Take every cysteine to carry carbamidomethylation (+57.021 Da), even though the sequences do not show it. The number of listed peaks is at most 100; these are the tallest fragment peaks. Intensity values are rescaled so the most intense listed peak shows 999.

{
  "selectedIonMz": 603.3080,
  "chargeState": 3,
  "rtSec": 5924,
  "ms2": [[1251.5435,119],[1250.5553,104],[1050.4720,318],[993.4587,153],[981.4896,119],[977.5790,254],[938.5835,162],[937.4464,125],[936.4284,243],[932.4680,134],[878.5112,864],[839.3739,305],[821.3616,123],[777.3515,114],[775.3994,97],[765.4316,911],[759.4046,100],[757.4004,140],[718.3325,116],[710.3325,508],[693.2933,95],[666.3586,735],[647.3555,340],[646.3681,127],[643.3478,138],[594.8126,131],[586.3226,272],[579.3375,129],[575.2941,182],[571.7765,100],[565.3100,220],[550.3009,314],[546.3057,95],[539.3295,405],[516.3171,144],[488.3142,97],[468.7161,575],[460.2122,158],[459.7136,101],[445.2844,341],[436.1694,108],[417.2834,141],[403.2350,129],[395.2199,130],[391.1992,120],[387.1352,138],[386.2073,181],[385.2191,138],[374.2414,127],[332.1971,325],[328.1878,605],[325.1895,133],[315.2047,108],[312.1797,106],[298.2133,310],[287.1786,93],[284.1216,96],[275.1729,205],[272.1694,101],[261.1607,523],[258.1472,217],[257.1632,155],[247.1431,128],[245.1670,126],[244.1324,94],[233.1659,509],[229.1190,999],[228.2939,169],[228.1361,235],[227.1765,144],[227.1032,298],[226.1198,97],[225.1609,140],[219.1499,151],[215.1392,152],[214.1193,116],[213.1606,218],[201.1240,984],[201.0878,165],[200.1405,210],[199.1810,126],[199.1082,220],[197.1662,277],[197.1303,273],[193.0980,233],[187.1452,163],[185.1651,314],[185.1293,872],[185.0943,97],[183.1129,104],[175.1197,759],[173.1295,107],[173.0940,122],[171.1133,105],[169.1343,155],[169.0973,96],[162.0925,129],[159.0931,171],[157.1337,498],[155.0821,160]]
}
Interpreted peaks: a2 (157.1337), b2 (185.1293), y2-H2O (257.1632), y2-NH3 (258.1472), y2 (275.1729), b3 (298.2133), internal-ALF (332.1971), y3-H2O (385.2191), y3-NH3 (386.2073), internal-PEC (387.1352), y3 (403.2350), internal-CFQ (436.1694), b4 (445.2844), y7-H2O 2+ (459.7136), y7 2+ (468.7161), y4 (550.3009), y5 (710.3325), y6-H2O (821.3616), y6 (839.3739), y7 (936.4284), y8 (993.4587), y9 (1050.4720), y11 (1250.5553)
Top candidate: IALFIAEGGPECFQQK (confident)
Formula: C82H126N20O24S
Calculated mass: 1806.8975 Da
Precursor error: +2.6 ppm
Matched intensity: 27%
Bond coverage: 12 of 15
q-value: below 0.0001
Organism: Bombyx mori
Precursor neutral mass: 1806.902 Da

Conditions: The biological source of the sample is Bombyx mori. For digestion, trypsin was used. MS2 spectra: HCD, acquired on Orbitrap Exploris 480.